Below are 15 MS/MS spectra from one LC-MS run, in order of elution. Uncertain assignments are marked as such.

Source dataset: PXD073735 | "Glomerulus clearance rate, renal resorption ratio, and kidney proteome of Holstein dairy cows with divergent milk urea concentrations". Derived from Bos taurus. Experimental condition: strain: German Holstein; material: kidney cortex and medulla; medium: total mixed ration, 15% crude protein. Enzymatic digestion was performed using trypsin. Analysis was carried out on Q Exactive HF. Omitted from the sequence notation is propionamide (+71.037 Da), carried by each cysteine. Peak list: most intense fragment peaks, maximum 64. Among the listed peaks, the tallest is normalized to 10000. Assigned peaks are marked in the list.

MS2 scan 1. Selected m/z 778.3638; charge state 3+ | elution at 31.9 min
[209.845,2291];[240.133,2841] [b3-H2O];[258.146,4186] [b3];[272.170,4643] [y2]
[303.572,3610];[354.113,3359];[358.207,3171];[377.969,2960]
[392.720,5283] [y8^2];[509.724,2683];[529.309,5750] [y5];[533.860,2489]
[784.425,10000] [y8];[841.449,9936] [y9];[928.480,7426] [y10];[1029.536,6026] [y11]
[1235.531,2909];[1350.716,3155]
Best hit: VSAAGPGSGSGM(+15.99)GGGSATSGPGTGSLPR
Reliability: about even, 60%
Alternatives: VSAAGP(+15.99)GSGSGMGGGSATSGPGTGSLPR [less likely, 30%]
The doubt is over which residue is modified.
Neutral mass: 2332.070 Da

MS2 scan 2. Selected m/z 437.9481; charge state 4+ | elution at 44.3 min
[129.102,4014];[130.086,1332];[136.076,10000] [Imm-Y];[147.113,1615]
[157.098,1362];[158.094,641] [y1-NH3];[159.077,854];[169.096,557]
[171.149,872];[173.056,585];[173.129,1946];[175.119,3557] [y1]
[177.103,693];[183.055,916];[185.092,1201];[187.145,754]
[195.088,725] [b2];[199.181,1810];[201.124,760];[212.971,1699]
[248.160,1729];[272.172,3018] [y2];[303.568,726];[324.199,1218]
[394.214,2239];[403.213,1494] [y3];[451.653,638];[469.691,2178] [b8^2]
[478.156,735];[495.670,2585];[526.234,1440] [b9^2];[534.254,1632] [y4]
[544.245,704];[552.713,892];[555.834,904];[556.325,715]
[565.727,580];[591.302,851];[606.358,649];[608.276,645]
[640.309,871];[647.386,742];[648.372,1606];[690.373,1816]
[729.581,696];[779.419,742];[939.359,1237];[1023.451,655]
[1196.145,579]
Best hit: GHFDHSQELYMMPR with an M+1 precursor
Reliability: almost certain, 99%
Modified residues: none; Calculated monoisotopic mass: 1746.7606 Da; Neutral mass: 1747.763 Da (M+1 peak); Residues the ladder does not order: G1-H2, F3-E8

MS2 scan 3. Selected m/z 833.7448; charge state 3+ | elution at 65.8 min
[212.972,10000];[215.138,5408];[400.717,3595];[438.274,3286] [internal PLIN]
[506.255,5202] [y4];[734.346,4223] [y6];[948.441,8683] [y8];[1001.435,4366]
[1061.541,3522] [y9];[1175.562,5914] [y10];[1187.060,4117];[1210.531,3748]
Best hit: NADNAAKN(+0.98)AEPLINLDVNNPDFK with an M+1 precursor
Reliability: less likely, 20%
Alternatives: NADN(+0.98)AAKNAEPLINLDVNNPDFK with an M+1 precursor [less likely, 20%]; N(+0.98)ADNAAKNAEPLINLDVNNPDFK with an M+1 precursor [less likely, 15%]; another sequence or form [about even, 45%]
Neutral mass: 2498.213 Da (M+1 peak)

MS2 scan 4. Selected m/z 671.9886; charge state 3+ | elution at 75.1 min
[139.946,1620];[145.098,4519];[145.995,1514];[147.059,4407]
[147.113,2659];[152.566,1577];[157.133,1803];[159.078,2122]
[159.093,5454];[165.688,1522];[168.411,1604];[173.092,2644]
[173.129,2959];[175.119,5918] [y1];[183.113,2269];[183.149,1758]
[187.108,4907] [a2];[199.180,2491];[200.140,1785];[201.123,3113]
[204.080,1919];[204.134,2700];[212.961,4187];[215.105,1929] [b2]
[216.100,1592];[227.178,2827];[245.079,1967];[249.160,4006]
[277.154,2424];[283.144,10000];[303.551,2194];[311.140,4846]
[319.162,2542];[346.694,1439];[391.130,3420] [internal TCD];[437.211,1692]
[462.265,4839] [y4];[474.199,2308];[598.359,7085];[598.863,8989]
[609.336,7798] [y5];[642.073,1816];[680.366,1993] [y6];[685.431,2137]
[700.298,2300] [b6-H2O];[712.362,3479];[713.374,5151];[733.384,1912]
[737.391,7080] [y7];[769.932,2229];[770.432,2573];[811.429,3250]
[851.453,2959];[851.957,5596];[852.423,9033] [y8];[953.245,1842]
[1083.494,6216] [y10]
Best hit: DVTCDLIVGCDGAFSTVR with an M+1 precursor
Reliability: highly likely, 90%
Modified residues: only the fixed ones; Calculated monoisotopic mass: 2011.9343 Da; Neutral mass: 2012.944 Da (M+1 peak); Residues the ladder does not order: D1-V2, T3-V8, G9-C10, S15-V17

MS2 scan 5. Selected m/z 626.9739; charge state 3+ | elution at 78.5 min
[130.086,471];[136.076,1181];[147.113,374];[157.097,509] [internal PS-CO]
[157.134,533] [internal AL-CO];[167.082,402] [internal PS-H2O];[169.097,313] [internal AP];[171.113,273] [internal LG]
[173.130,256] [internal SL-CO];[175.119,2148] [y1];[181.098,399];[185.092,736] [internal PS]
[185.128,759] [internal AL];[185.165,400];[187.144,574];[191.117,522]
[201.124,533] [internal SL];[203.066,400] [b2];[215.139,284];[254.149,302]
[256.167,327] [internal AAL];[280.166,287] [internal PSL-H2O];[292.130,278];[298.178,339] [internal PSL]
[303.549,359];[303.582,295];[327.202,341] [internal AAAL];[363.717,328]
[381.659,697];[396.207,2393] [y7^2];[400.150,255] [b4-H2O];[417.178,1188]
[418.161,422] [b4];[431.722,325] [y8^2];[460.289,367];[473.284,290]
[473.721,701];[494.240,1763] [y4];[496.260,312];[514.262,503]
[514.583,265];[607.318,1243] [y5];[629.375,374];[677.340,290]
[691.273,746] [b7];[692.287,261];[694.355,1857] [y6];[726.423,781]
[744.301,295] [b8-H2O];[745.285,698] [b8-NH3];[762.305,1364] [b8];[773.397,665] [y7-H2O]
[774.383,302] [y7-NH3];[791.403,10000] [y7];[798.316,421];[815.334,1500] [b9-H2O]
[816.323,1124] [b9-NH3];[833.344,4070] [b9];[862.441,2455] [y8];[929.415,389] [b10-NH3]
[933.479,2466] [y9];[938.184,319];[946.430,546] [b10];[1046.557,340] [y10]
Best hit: N(+0.98)SNTMAAAALAAPSLGFDR
Reliability: highly likely, 90%
Alternatives: NSN(+0.98)TMAAAALAAPSLGFDR [less likely, 5%]
The doubt is over which residue is modified.
Modified residues: deamidation on N1; Calculated monoisotopic mass: 1877.8942 Da; Mass error: +3.0 ppm; Neutral mass: 1877.900 Da; Residues the ladder does not order: N1-S2, N3-T4, M5-A7, G16-D18

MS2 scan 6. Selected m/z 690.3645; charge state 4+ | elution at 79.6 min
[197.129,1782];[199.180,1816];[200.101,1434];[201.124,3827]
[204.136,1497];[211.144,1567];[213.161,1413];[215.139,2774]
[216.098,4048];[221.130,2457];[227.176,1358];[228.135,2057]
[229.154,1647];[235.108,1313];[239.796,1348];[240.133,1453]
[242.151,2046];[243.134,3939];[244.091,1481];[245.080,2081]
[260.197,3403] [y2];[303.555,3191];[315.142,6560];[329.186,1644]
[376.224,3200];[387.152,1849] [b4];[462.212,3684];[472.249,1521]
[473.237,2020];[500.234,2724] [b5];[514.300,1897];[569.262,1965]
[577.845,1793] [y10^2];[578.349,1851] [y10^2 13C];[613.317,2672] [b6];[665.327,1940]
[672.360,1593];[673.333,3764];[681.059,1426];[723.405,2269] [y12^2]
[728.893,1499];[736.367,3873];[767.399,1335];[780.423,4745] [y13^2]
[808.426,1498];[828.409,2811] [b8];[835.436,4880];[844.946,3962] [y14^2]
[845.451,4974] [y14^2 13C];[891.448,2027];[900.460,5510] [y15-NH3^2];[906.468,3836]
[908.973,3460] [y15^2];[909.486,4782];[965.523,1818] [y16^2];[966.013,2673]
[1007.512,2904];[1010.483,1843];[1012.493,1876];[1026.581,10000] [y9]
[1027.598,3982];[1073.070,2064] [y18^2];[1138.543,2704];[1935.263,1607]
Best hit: AAEDLLSQIQENYQKPQEELAVLK with an M+1 precursor
Reliability: highly likely, 90%
Modified residues: none; Calculated monoisotopic mass: 2756.4232 Da; Neutral mass: 2757.429 Da (M+1 peak); Residues the ladder does not order: A1-D4, S7-Q8, Y13-Q14, P16-V22, L23-K24

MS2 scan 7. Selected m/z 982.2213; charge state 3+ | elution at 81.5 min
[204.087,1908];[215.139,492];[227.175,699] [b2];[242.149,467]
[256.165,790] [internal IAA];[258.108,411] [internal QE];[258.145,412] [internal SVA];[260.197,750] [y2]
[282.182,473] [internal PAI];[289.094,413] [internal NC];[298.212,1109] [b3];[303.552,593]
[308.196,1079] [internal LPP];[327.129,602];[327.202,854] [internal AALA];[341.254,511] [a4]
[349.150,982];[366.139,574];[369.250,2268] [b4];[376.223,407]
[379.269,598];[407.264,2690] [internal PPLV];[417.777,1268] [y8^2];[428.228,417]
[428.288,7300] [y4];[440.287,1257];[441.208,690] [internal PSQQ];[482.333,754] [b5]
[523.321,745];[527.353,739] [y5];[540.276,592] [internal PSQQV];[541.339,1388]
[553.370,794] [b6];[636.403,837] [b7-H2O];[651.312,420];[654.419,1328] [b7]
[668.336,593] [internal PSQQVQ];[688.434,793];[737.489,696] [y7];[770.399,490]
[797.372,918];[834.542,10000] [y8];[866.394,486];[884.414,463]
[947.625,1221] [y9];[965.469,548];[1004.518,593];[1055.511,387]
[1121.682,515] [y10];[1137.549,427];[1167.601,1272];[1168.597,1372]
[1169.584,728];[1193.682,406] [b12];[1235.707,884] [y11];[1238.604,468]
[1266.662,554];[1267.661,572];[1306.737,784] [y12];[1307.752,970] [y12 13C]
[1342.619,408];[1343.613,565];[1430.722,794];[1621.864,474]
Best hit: LIAALATPSQQVQESVANCLPPLVPAIK with an M+2 precursor
Reliability: almost certain, 98%
Modified residues: only the fixed ones; Calculated monoisotopic mass: 2941.6311 Da; Neutral mass: 2943.642 Da (M+2 peak); Residues the ladder does not order: P8-V12, Q13-V16, P22-L23, P25-A26, I27-K28

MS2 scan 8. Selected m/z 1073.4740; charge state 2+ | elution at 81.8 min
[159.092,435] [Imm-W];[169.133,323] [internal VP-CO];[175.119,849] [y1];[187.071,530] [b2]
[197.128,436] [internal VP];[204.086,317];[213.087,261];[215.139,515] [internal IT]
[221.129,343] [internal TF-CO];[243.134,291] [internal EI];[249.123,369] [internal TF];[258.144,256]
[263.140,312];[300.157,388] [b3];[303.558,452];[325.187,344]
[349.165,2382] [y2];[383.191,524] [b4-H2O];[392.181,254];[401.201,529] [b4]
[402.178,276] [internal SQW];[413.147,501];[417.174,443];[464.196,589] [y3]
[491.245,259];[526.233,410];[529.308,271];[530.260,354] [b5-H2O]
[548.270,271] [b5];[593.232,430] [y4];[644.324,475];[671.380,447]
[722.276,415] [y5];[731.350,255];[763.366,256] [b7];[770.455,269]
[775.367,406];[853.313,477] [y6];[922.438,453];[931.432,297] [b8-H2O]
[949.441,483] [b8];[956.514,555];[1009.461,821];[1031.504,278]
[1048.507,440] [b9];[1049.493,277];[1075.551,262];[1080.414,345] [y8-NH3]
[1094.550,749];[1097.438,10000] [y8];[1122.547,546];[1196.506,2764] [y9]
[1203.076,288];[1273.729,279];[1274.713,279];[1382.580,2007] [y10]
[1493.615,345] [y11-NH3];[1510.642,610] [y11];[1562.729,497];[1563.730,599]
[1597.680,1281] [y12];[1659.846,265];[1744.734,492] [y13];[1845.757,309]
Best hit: GEITFSQWVPFMEEDCR with an M+1 precursor
Reliability: almost certain, 99%
Modified residues: only the fixed ones; Calculated monoisotopic mass: 2143.9343 Da; Neutral mass: 2144.933 Da (M+1 peak); Residues the ladder does not order: G1-E2, P10-F11

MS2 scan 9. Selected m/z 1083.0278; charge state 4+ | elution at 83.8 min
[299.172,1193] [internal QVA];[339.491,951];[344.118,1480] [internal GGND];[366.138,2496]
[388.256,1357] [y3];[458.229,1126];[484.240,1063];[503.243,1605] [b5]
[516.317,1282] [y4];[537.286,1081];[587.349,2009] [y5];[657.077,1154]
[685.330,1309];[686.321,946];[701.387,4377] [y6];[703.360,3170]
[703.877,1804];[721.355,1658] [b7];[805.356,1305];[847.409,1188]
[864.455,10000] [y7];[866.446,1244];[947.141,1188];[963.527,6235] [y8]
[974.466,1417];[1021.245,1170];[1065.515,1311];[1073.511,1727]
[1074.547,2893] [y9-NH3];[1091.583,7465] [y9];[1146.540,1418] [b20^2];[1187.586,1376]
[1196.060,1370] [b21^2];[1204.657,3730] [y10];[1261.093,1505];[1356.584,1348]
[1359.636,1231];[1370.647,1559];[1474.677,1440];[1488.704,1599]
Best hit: TSSQVAFPIDFFEHNQQLSDVEFGGNDLLQVYNAQQIK with an M+2 precursor
Reliability: about even, 60%
Alternatives: TSSQVAFPIDFFEHNQQLSDVEFGGN(+0.98)DLLQVYNAQQIK with an M+1 precursor [less likely, 20%]; TSSQVAFPIDFFEHN(+0.98)QQLSDVEFGGNDLLQVYNAQQIK with an M+1 precursor [less likely, 5%]; another sequence or form [less likely, 15%]
Deamidation and a 13C precursor both add about 1 Da.
Neutral mass: 4328.082 Da (M+2 peak)

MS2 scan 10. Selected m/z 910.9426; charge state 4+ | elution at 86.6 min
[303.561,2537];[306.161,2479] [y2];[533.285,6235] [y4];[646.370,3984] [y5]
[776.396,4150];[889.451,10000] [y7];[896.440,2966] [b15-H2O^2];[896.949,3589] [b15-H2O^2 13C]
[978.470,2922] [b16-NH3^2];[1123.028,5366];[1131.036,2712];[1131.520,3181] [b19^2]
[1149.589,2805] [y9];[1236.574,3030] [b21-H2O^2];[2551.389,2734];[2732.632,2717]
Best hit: QELPN(+0.98)LFLHSHDYTLYSSDVEFINEILNMR with an M+2 precursor
Reliability: about even, 45%
Alternatives: Q(+0.98)ELPNLFLHSHDYTLYSSDVEFINEILNMR with an M+2 precursor [less likely, 5%]; another sequence or form [about even, 50%]
Neutral mass: 3639.741 Da (M+2 peak)

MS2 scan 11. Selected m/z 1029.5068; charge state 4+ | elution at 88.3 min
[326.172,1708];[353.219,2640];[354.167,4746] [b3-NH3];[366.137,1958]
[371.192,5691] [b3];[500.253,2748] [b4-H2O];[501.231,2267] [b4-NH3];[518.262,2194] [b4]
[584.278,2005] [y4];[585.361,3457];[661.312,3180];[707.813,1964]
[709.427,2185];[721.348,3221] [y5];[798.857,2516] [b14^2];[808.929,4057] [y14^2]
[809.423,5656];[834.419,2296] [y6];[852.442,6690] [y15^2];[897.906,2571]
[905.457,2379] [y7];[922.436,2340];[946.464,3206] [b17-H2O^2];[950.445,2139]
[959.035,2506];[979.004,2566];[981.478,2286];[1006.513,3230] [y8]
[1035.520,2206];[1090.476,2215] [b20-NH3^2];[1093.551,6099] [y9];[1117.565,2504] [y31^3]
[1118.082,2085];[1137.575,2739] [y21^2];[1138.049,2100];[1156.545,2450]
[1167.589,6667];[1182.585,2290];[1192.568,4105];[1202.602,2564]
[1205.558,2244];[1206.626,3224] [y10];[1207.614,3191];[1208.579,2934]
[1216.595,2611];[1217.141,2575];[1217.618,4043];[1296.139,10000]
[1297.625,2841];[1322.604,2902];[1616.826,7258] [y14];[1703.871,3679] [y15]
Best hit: QELFPFGPEHGDLELEAGDDLVSPALELSTALHFFDR with an M+3 precursor
Reliability: highly likely, 90%
Modified residues: none; Calculated monoisotopic mass: 4110.9851 Da; Neutral mass: 4113.998 Da (M+3 peak); Residues the ladder does not order: Q1-L3, P5-F6, G7-E14, L15-E16, A17-V22, P24-E27, F34-R37

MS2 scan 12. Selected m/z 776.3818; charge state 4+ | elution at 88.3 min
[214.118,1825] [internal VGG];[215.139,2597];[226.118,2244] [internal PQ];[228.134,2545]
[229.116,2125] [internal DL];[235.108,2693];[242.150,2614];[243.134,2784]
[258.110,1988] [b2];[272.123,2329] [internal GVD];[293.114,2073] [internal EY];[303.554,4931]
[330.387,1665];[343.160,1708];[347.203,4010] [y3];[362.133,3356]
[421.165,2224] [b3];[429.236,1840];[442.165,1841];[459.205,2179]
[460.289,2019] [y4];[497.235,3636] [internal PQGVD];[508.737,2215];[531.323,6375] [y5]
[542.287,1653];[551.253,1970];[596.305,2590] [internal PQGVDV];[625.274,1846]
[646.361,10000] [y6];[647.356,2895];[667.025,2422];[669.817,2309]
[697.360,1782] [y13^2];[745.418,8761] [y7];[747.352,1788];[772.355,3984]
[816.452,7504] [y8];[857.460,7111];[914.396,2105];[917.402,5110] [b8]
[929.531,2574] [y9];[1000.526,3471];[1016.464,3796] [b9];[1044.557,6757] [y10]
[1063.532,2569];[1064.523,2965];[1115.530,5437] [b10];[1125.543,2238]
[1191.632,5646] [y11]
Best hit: QEYPQGVDVVYESVGGAMFDLAVDALATR with an M+2 precursor
Reliability: almost certain, 99%
Modified residues: none; Calculated monoisotopic mass: 3099.4859 Da; Neutral mass: 3101.498 Da (M+2 peak); Residues the ladder does not order: Q1-E2, P4-D8, Y11-G16, A17-M18, A27-R29

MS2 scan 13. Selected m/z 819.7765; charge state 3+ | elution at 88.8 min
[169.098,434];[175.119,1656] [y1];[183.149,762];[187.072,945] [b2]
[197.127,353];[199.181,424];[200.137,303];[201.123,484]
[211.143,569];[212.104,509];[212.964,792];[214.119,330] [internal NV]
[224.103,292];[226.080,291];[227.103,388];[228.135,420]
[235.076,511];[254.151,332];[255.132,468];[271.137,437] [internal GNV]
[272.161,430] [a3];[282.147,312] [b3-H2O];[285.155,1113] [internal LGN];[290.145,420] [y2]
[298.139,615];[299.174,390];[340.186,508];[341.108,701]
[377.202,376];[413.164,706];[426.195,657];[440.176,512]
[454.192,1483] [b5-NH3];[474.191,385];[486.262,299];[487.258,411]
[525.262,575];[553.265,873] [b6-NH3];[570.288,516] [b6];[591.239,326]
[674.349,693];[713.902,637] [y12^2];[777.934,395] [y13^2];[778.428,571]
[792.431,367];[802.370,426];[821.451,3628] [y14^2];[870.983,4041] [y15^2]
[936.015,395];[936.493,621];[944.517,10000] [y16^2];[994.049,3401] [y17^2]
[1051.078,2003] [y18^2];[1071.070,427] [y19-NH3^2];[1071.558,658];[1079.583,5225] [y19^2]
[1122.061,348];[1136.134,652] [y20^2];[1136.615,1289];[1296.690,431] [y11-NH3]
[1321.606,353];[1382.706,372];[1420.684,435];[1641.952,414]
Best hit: N(+0.98)ALGNVFVSQLLEALAQLREDR
Reliability: highly likely, 95%
Modified residues: deamidation on N1; Calculated monoisotopic mass: 2456.3023 Da; Mass error: +2.2 ppm; Neutral mass: 2456.308 Da; Residues the ladder does not order: N1-A2, L11-E20

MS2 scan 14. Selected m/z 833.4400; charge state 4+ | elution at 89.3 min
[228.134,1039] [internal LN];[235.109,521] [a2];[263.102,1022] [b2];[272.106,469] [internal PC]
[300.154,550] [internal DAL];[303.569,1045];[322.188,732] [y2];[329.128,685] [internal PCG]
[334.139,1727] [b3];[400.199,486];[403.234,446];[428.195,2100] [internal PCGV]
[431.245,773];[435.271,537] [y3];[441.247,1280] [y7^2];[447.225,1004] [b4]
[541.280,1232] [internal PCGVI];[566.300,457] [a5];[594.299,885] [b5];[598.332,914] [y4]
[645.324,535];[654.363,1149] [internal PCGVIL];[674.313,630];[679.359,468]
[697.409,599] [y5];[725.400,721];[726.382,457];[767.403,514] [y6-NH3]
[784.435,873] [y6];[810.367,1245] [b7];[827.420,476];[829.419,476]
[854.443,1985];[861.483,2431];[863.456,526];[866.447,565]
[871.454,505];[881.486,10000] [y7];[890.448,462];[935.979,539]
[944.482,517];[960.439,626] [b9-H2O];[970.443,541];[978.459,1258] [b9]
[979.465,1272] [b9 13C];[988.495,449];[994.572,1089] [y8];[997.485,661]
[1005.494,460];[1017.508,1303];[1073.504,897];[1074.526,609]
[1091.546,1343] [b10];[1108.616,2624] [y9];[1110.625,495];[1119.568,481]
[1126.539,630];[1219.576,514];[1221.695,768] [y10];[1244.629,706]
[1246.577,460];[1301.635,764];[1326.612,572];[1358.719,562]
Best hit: FDALFTDPALPCGVILAEYLNLPSVYLFR with an M+2 precursor
Reliability: almost certain, 99%
Modified residues: only the fixed ones; Calculated monoisotopic mass: 3327.7254 Da; Neutral mass: 3329.731 Da (M+2 peak); Residues the ladder does not order: F1-D2, T6-D7, P8-A9, P11-Y19, F28-R29

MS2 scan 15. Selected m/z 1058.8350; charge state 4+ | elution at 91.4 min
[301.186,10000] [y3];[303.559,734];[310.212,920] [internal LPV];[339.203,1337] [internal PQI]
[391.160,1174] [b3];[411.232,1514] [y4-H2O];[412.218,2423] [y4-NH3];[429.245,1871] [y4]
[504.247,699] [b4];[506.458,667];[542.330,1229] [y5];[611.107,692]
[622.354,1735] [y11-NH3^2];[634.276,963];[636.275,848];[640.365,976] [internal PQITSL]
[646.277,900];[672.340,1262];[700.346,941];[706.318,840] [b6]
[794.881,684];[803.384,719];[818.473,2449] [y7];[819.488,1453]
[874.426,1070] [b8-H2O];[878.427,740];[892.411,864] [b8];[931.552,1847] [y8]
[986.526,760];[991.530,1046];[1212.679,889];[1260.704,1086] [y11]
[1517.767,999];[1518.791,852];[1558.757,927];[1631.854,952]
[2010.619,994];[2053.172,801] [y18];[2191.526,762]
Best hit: FDQIMASVSTLFQAPQITSLPVIIIQEESLIYLLQPGK with an M+1 precursor
Reliability: more likely than not, 75%
Alternatives: FDQIMASVSTLFQAPQITSLPVIIIQ(+0.98)EESLIYLLQPGK [less likely, 10%]; another sequence or form [less likely, 15%]
Deamidation and a 13C precursor both add about 1 Da.
Neutral mass: 4231.311 Da (M+1 peak)